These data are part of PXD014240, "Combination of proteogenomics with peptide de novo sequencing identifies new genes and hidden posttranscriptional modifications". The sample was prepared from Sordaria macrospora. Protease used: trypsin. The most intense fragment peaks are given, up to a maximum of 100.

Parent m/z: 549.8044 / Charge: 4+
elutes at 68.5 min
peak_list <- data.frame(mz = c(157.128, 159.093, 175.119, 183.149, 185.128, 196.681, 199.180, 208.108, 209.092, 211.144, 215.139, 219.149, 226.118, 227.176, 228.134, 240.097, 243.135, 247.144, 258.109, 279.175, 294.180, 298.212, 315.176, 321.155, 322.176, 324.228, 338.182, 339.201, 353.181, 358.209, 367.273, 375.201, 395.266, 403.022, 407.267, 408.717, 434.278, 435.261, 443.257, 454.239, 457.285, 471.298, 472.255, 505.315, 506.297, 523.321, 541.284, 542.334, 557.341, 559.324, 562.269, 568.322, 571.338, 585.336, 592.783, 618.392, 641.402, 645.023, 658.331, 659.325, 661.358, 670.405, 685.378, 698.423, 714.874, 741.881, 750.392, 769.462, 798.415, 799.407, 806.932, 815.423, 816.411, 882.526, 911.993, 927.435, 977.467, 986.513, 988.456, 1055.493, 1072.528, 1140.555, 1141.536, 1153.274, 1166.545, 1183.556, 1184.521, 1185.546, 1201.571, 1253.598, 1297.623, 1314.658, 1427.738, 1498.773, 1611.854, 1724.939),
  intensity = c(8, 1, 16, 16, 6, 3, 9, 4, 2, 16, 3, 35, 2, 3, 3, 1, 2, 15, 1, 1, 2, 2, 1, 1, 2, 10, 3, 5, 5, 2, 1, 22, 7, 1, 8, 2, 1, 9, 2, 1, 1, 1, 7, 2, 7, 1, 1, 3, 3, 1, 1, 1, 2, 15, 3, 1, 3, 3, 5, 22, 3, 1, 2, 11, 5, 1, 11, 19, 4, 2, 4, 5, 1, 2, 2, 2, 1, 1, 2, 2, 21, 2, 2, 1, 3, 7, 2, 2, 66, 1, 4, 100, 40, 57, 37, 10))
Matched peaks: [(175.119, "y1 +R"), (338.182, "y2 +Y"), (562.269, "y4 +SH"), (659.325, "y5 +P"), (815.423, "y6 +R"), (1072.528, "y8 +QE"), (1201.571, "y9 +E"), (1314.658, "y10 +I"), (1427.738, "y11 +I"), (1498.773, "y12 +A"), (1611.854, "y13 +L"), (1724.939, "y14 +L"), (247.144, "b2 +FV"), (375.201, "b3 +Q"), (472.255, "b4 +P"), (585.336, "b5 +L"), (698.423, "b6 +L"), (769.462, "b7 +A"), (321.155, "y2-NH3"), (927.435, "y7-NH3"), (1055.493, "y8-NH3"), (1183.556, "y9-H2O"), (1297.623, "y10-NH3"), (454.239, "b4-H2O"), (219.149, "a2"), (557.341, "a5"), (183.149, "PL-CO internal"), (185.128, "LA internal"), (199.180, "LL-CO internal"), (211.144, "PL internal"), (215.139, "IE-CO internal"), (226.118, "QP internal"), (227.176, "LL internal"), (228.134, "VQ internal"), (240.097, "EQ-H2O internal"), (243.135, "IE internal"), (258.109, "EQ internal"), (298.212, "LLA internal"), (324.228, "PLL internal"), (339.201, "QPL internal"), (395.266, "PLLA internal")]
Putative peptide: FVQPLLAIIEQERPSHYR, very strong
Elemental formula: C101H158N28O27
Precursor mass error: +1.5 ppm
Protein match: TATA-binding protein-associated factor mot1 (SMACR_02000, A0A8S8ZLZ6)
Neutral mass: 2195.188 Da
Order not fixed by the main ion series: F1-V2, Q11-E12, S15-H16